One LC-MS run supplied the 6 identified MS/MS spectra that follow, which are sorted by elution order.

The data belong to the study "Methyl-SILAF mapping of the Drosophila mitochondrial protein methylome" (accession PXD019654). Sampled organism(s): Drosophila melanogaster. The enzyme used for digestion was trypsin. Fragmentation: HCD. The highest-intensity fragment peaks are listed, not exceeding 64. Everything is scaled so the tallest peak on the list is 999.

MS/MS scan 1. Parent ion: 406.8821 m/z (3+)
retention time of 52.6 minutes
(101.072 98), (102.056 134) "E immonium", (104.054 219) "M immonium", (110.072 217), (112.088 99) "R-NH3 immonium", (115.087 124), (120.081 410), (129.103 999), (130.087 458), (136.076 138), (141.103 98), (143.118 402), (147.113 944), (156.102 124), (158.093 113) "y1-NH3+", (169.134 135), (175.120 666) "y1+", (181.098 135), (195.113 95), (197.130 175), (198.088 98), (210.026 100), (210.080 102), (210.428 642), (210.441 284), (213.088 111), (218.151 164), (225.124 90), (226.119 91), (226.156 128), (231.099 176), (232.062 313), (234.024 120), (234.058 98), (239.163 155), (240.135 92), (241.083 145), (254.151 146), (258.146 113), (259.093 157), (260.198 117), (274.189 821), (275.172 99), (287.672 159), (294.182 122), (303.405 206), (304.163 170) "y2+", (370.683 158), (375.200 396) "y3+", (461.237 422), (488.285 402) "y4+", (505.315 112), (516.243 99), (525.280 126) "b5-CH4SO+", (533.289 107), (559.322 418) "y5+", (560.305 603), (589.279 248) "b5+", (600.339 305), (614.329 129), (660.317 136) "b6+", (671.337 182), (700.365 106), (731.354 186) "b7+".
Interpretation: LRGM[Oxidation]DAALAER - confident, 99%

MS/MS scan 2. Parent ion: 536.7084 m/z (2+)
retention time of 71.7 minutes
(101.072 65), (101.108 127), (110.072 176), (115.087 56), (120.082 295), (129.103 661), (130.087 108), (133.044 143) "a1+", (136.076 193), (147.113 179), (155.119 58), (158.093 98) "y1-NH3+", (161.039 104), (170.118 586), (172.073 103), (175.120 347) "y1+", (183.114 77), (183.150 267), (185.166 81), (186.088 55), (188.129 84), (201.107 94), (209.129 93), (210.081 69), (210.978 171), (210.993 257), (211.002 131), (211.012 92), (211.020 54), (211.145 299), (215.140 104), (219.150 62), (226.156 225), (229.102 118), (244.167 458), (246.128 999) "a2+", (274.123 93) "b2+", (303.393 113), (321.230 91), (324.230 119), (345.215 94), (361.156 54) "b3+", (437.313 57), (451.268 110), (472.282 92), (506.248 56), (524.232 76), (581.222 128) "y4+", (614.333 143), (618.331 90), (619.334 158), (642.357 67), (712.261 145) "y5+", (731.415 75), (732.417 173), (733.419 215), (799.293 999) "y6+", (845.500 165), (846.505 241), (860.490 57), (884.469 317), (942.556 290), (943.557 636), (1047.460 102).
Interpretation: C[Carbamidomethyl]ISMC[Carbamidomethyl]MDR - confident, 99%

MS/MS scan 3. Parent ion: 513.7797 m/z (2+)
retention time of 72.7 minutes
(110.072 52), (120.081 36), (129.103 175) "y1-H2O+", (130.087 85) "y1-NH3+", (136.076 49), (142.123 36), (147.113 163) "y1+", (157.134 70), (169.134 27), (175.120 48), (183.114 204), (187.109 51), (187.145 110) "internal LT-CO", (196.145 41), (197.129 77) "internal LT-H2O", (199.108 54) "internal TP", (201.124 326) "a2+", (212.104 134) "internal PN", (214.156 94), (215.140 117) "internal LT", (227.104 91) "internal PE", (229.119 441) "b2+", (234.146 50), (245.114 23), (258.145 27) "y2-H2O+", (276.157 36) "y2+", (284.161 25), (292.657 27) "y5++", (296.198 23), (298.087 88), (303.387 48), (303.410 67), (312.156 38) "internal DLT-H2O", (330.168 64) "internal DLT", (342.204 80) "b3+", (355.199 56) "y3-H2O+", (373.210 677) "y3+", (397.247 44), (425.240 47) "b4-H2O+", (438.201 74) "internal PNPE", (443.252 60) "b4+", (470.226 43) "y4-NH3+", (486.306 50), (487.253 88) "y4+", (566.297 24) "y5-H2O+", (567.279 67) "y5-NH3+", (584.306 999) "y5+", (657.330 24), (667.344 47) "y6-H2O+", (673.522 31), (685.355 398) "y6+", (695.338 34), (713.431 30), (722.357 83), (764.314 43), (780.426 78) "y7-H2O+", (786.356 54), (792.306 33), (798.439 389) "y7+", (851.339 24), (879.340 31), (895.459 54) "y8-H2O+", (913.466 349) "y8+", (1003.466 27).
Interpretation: LDLTPNPEK - confident, 99%

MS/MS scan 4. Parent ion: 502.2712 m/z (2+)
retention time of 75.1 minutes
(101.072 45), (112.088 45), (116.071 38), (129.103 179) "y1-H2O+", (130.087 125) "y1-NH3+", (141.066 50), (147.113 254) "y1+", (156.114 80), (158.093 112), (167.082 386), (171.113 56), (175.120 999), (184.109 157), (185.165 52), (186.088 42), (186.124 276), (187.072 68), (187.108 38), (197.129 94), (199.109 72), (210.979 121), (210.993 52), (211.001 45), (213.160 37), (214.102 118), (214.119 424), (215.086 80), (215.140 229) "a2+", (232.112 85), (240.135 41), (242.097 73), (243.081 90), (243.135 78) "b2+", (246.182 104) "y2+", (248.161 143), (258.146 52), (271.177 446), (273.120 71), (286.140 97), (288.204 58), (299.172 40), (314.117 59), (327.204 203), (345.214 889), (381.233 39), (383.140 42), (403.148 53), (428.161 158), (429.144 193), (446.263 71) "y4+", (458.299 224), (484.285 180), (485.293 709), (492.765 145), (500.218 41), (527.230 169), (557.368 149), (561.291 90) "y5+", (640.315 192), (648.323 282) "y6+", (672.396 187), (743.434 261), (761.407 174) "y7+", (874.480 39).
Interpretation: ELLSDAEVK - probable, 90%
Another precursor seems to contribute: QMADVLPTK [z=2] - 248.161 y2+; 345.214 y3+; 458.299 y4+; 557.368 y5+; 672.396 y6+; 743.434 y7+

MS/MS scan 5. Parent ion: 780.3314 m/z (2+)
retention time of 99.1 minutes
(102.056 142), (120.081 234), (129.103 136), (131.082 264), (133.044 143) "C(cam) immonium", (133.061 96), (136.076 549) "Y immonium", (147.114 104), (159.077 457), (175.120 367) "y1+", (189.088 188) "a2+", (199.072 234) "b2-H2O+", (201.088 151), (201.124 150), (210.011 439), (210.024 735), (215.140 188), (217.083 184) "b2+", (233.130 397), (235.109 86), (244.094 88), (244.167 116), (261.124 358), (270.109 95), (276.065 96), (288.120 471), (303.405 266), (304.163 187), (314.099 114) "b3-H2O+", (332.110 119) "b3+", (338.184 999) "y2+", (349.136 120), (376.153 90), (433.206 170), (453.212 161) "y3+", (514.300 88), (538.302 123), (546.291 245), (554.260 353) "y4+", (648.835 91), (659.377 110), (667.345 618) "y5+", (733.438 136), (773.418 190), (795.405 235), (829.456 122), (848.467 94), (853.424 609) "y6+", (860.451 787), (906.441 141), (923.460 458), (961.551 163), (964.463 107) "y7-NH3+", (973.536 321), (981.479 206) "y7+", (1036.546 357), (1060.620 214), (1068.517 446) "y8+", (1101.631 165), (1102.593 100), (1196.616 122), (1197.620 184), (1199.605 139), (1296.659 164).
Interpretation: DTDC[Carbamidomethyl]SQWLTDYR - confident, 99%

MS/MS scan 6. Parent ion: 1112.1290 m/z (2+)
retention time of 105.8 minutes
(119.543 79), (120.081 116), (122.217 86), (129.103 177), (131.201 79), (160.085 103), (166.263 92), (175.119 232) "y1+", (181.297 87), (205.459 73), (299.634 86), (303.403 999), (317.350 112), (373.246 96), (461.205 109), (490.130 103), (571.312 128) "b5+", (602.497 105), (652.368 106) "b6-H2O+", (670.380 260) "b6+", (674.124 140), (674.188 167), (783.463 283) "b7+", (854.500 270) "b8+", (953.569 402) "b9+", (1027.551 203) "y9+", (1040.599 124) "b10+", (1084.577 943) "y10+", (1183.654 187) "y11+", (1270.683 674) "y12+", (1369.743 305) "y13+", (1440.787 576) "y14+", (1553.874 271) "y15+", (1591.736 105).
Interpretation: KLAEEVIAVSVGPAQSQEVIR - probable, 90%